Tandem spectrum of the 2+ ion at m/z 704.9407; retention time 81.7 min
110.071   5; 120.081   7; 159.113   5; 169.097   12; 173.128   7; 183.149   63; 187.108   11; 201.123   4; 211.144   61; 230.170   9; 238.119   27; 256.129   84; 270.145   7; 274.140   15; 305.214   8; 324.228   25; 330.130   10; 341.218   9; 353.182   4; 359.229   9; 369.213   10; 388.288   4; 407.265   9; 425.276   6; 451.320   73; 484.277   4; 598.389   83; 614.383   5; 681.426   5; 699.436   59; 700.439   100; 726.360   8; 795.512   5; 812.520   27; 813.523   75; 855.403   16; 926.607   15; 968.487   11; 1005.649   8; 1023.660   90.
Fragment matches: 451.320 = y1 +K[+304.2071]; 598.389 = y2 +F; 699.436 = y3 +T; 812.520 = y4 +I; 187.108 = b2 +VS; 274.140 = b3 +S; 484.277 = b5 +LP; 681.426 = y3-18; 169.097 = b2-18; 256.129 = b3-18; 369.213 = b4-18; 159.113 = a2; 173.128 = internal SL-28; 183.149 = internal LP-28; 201.123 = internal SL; 211.144 = internal LP; 324.228 = internal LPI; 425.276 = internal PIIT; 120.081 = imm(F); 305.214 = intact tag
Candidates:
1) VSSLPIITFK[+304.2071]	0.99
Modifications: a TMTpro tag on K10
Formula: C61[13C]7H114N12[15N]2O17
Calculated mass: 1407.8662 Da
Precursor error: +0.5 ppm
Matched intensity: 57%
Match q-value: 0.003
Order not fixed by the main ion series: V1-S2, L4-P5

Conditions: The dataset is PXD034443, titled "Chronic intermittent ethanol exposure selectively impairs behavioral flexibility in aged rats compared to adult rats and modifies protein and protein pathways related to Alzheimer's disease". Taxonomy: Rattus norvegicus. Conditions of this sample: material: hippocampus; time: young adult (8 weeks old at start); tmt mix: ethanol gavage and water gavage rats; fraction: 15. Proteins were subjected to digestion with trypsin. Tandem mass spectra were obtained on Q Exactive HF.